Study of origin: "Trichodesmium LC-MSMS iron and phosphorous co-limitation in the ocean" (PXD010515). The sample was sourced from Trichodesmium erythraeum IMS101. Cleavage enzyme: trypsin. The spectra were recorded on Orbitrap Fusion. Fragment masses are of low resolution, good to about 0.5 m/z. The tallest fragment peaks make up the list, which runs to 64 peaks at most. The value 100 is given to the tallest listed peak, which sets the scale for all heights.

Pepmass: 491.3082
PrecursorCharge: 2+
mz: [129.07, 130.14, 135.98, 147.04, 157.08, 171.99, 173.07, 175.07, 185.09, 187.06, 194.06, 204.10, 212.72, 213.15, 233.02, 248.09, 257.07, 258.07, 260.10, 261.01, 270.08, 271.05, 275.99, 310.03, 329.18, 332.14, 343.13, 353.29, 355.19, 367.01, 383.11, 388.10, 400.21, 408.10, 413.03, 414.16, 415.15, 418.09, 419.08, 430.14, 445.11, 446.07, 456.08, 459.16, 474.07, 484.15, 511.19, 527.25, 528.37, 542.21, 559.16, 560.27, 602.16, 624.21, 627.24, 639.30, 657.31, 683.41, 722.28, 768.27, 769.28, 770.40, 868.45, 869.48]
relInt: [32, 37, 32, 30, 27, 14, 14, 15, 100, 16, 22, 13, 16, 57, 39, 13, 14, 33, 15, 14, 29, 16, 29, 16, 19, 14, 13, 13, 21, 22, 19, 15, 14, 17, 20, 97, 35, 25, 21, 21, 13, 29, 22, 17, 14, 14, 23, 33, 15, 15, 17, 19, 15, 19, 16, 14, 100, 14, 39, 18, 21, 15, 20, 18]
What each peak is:
y1 +K: 147.04
y2 +I: 260.10
y4 +PG: 414.16
y5 +L: 527.25
y7 +GV: 683.41
y9 +AN: 868.45
b2 +LA: 185.09
b8: 722.28
y1-18: 129.07
a2: 157.08
y4 M+1: 415.15
y5 M+1: 528.37
Plausible peptides:
- LANGVLPGIK, 99%
PTMs: none
Formula: C45H80N12O12
Matched intensity: 29%
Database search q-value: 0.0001
From protein: Hemolysin-type calcium-binding region (Tery_3470, Q10YW4)
Species: Trichodesmium erythraeum